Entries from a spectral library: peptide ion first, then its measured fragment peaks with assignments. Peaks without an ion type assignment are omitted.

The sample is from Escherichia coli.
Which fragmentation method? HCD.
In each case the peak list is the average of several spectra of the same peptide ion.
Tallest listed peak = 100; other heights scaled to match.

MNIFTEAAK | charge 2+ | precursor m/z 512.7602
m/z 104.053 ab 43 ann imm M
m/z 120.081 ab 23 ann imm F
m/z 129.102 ab 22 ann y1-H2O
m/z 130.086 ab 10 ann y1-NH3
m/z 147.113 ab 26 ann y1
m/z 218.095 ab 100 ann a2
m/z 229.064 ab 29 ann b2-NH3
m/z 246.090 ab 66 ann b2
m/z 504.243 ab 5 ann parent-NH3 2+
m/z 519.277 ab 6 ann y5
m/z 666.346 ab 8 ann y6
m/z 761.415 ab 25 ann y7-H2O
Match probability: 99%

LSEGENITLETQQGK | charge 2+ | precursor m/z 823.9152
m/z 129.102 ab 28 ann y1-H2O
m/z 130.086 ab 11 ann y1-NH3
m/z 147.113 ab 15 ann y1
m/z 173.128 ab 22 ann a2
m/z 183.113 ab 31 ann b2-H2O
m/z 189.087 ab 14 ann internal SE-CO
m/z 199.071 ab 15 ann internal SE-H2O
m/z 200.139 ab 14 ann internal NI-CO
m/z 201.123 ab 25 ann b2
m/z 204.134 ab 33 ann y2
m/z 217.082 ab 22 ann internal SE
m/z 226.082 ab 30 ann internal EN-H2O
m/z 228.134 ab 11 ann internal NI
m/z 230.113 ab 20 ann internal TQ
m/z 243.133 ab 11 ann internal LE
m/z 244.093 ab 12 ann internal EN
m/z 256.092 ab 12 ann internal SEG-H2O
m/z 274.103 ab 21 ann internal SEG
m/z 301.115 ab 21 ann internal GEN
m/z 312.155 ab 20 ann b3-H2O
m/z 314.182 ab 25 ann y3-H2O
m/z 315.165 ab 36 ann y3-NH3
m/z 332.193 ab 36 ann y3
m/z 358.172 ab 11 ann internal TQQ
m/z 369.178 ab 11 ann b4-H2O
m/z 414.199 ab 11 ann internal GENI
m/z 442.240 ab 13 ann y4-H2O
m/z 443.224 ab 27 ann y4-NH3
m/z 460.252 ab 15 ann y4
m/z 498.220 ab 15 ann b5-H2O
m/z 561.299 ab 54 ann y5
m/z 613.250 ab 13 ann b6-NH3
m/z 630.274 ab 13 ann b6
m/z 672.333 ab 12 ann y6-H2O
m/z 690.340 ab 41 ann y6
m/z 803.425 ab 36 ann y7
m/z 886.463 ab 10 ann y8-H2O
m/z 904.472 ab 100 ann y8
m/z 1017.557 ab 19 ann y9
m/z 1131.596 ab 20 ann y10
m/z 1317.656 ab 17 ann y12
Match probability: 99%

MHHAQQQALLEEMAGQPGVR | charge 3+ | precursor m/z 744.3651
m/z 104.053 ab 14 ann imm M
m/z 110.071 ab 18 ann imm H
m/z 175.119 ab 26 ann y1
m/z 372.176 ab 16 ann internal LEE
m/z 428.263 ab 72 ann y4
m/z 431.192 ab 31 ann b7 2+
m/z 466.710 ab 100 ann b8 2+
m/z 523.254 ab 56 ann b9 2+
m/z 556.319 ab 14 ann y5
m/z 579.794 ab 27 ann b10 2+
m/z 613.341 ab 95 ann y6
m/z 644.314 ab 31 ann b11 2+
m/z 684.377 ab 81 ann y7
m/z 708.837 ab 28 ann b12 2+
m/z 861.375 ab 14 ann b7
m/z 932.413 ab 33 ann b8
m/z 944.462 ab 50 ann y9
m/z 1045.505 ab 43 ann b9
m/z 1073.503 ab 51 ann y10
m/z 1158.583 ab 18 ann b10
m/z 1186.588 ab 28 ann y11
Match probability: 99%

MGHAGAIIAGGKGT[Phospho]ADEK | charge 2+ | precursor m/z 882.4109
m/z 129.102 ab 40 ann y1-H2O
m/z 147.113 ab 15 ann y1
m/z 258.145 ab 20 ann y2-H2O
m/z 276.155 ab 17 ann y2
m/z 326.128 ab 100 ann b3
m/z 369.171 ab 23 ann a4
m/z 397.165 ab 66 ann b4
m/z 454.187 ab 22 ann b5
m/z 497.230 ab 17 ann a6
m/z 525.224 ab 84 ann b6
m/z 602.279 ab 10 ann y6-H3PO4
m/z 638.309 ab 86 ann b7
m/z 730.373 ab 19 ann y7-H3PO4
m/z 751.393 ab 47 ann b8
m/z 844.415 ab 45 ann y9-H3PO4
m/z 915.455 ab 53 ann y10-H3PO4
m/z 1028.535 ab 51 ann y11-H3PO4
m/z 1269.682 ab 36 ann y14-H3PO4
m/z 1340.711 ab 24 ann y15-H3PO4
Match probability: 99%

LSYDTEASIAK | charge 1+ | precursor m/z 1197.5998
m/z 86.097 ab 26 ann imm L/I
m/z 129.103 ab 10 ann y1-H2O
m/z 136.076 ab 33 ann imm Y
m/z 147.113 ab 29 ann y1
m/z 201.124 ab 16 ann b2
m/z 217.082 ab 10 ann internal DT
m/z 218.149 ab 41 ann y2
m/z 231.098 ab 14 ann internal TE
m/z 251.102 ab 7 ann internal SY
m/z 302.136 ab 29 ann internal TEA
m/z 331.236 ab 28 ann y3
m/z 346.125 ab 9 ann internal DTE
m/z 366.130 ab 16 ann internal SYD
m/z 380.147 ab 8 ann internal YDT
m/z 417.162 ab 22 ann internal DTEA
m/z 418.265 ab 100 ann y4
m/z 467.178 ab 10 ann internal SYDT
m/z 479.216 ab 25 ann b4
m/z 489.303 ab 96 ann y5
m/z 562.249 ab 10 ann b5-H2O
m/z 580.262 ab 9 ann b5
m/z 618.348 ab 23 ann y6
m/z 691.295 ab 18 ann b6-H2O
m/z 709.307 ab 20 ann b6
m/z 719.393 ab 49 ann y7
m/z 762.337 ab 28 ann b7-H2O
m/z 780.343 ab 26 ann b7
m/z 849.360 ab 65 ann b8-H2O
m/z 867.364 ab 28 ann b8
m/z 962.445 ab 17 ann b9-H2O
m/z 1179.586 ab 30 ann parent-H2O
Match probability: 99%

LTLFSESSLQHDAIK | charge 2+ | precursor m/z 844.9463
m/z 120.081 ab 54 ann imm F
m/z 129.103 ab 64 ann y1-H2O
m/z 130.087 ab 27 ann y1-NH3
m/z 147.113 ab 51 ann y1
m/z 187.145 ab 42 ann a2
m/z 197.129 ab 63 ann b2-H2O
m/z 215.139 ab 75 ann b2
m/z 310.213 ab 97 ann b3-H2O
m/z 555.280 ab 28 ann y10-H2O 2+
m/z 583.323 ab 51 ann y5
m/z 681.340 ab 28 ann y12 2+
m/z 911.494 ab 29 ann y8
m/z 998.530 ab 55 ann y9
m/z 1127.564 ab 31 ann y10
m/z 1214.603 ab 100 ann y11
Match probability: 99%